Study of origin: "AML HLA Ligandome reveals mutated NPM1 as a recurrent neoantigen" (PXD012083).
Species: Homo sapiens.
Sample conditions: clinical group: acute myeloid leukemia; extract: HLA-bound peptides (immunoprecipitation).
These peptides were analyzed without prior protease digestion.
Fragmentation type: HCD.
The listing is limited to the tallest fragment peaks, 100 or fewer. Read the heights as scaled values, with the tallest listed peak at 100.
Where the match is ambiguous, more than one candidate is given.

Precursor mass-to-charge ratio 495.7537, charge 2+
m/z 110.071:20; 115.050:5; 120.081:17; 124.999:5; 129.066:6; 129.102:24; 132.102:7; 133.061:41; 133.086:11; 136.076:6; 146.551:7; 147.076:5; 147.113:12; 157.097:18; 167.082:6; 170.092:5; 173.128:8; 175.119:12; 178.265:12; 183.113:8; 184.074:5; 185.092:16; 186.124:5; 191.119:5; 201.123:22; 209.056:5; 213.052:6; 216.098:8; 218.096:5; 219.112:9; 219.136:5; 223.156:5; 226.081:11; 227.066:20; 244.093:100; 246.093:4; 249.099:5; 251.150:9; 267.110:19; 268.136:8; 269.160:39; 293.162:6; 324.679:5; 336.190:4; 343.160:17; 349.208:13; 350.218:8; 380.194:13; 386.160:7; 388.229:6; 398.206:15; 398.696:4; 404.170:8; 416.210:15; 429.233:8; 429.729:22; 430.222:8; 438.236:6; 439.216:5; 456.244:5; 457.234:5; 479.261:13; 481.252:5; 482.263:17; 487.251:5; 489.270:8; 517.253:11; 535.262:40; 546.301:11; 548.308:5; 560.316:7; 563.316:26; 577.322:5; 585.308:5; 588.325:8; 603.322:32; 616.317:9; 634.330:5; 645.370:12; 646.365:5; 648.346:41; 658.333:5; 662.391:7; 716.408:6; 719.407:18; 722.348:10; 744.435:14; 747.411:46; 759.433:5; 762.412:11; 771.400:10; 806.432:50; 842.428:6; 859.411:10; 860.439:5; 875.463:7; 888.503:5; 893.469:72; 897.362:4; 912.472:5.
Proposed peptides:
- DQVLHEHI [firm]
PTMs: none
Theoretical neutral mass: 989.4930 Da
Mass error: -0.2 ppm
Share of listed intensity explained: 40%
Backbone bonds with an ion: 7 of 7
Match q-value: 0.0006
From protein: GTPase-activating protein and VPS9 domain-containing protein 1 (GAPVD1, Q14C86)
Protein positions: 1341-1348
Taxon: Homo sapiens
Neutral mass: 989.493 Da
Residues the ladder does not order: none
Ions assigned:
110.071	imm H
132.102	y1+
216.098	a2+
226.081	b2-H2O+
227.066	b2-NH3+
244.093	b2+
251.150	y2-H2O+
268.136	y4++
269.160	y2+
324.679	y5++
343.160	b3+
350.218	internal VLH
380.194	y3-H2O+
386.160	internal HEH-H2O
398.206	y3+
404.170	internal HEH
429.233	y7-H2O++
429.729	y7-NH3++
438.236	y7++
439.216	b4-NH3+
456.244	b4+
479.261	internal VLHE
517.253	y4-H2O+
535.262	y4+
648.346	y5+
722.348	b6+
747.411	y6+
859.411	b7+
875.463	y7+